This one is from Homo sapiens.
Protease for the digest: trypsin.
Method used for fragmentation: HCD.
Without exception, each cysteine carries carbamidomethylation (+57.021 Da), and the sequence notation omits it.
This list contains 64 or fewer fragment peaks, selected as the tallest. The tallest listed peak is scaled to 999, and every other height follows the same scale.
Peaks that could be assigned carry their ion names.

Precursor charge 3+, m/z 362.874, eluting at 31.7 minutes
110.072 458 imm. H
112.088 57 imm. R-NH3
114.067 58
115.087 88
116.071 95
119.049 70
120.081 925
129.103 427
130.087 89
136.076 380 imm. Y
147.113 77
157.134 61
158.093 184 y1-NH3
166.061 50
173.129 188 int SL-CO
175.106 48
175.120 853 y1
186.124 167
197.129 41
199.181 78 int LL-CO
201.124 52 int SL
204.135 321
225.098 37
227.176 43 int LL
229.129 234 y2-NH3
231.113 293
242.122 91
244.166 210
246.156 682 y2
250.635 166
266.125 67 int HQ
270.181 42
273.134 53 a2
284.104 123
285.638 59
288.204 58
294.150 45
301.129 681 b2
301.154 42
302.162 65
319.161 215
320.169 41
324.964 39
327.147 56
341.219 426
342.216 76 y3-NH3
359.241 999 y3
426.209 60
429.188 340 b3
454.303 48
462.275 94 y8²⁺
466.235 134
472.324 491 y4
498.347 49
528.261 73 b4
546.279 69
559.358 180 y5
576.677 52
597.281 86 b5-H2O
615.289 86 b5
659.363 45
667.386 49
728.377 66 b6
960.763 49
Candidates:
1) YHQVSLLAR [almost certain]
Elemental formula: C49H79N15O13
Cleavages seen: 8 of 8
Protein match: Lipase member H (LIPH, Q8WWY8)
Residues: 373-381
Protein's organism: Homo sapiens
Order not shown by the fragments: none